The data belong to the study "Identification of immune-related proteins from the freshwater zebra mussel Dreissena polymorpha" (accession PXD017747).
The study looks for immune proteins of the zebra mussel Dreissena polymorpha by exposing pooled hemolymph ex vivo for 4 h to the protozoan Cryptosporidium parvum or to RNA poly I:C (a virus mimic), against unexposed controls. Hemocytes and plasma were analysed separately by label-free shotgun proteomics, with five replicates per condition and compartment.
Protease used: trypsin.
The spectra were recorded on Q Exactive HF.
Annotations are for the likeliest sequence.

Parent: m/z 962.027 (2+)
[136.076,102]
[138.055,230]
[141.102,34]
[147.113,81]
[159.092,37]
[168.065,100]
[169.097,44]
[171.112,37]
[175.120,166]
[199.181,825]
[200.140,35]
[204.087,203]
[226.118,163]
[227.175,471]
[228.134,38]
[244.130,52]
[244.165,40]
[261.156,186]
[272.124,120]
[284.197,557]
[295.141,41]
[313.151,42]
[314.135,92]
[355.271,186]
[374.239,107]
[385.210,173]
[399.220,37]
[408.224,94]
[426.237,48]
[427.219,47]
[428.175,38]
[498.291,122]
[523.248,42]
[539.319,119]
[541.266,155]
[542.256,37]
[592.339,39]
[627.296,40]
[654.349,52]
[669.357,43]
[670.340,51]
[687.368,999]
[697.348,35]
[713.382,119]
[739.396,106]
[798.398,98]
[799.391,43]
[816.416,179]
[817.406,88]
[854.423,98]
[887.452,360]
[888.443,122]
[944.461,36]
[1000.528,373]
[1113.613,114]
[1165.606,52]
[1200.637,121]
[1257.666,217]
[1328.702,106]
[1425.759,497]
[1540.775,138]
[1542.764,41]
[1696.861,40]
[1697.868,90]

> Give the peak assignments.
687.368 y6, 199.181 a2, 284.197 b3, 1425.759 y14, 227.175 b2, 1000.528 y9, 887.452 y8, 1257.666 y12, 261.156 y2, 816.416 y7, 385.210 internal IGVD, 226.118 internal PAG, 1540.775 y15, 498.291 b5, 1200.637 y11, 272.124 internal GVD, 713.382 y14^2+, 539.319 internal PAGSIL, 1113.613 y10, 374.239 y3, 1328.702 y13, 798.398 y7-H2O, 314.135 internal EPS, 147.113 y1, 244.130 y2-NH3, 670.340 y6-NH3, 426.237 internal PAGSI, 427.219 internal PSEI, 169.097 internal PA, 669.357 y6-H2O, 799.391 y7-NH3, 313.151 internal PAGS, 1696.861 y17, 228.134 internal IN, 171.112 internal IG, 200.140 internal IN-CO, 141.102 internal PA-CO

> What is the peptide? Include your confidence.
IIGVDPAGSILAEPSEINK
Match probability: 99%

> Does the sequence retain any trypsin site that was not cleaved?
No missed sites.

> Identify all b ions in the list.
b2, b3 and b5.

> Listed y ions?
y1, y2, y3, y6, y7, y8, y9, y10, y11, y12, y13, y14, y15 and y17.

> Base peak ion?
That peak, m/z 687.368, is y6: the last 6 residues (PSEINK), charge 1+.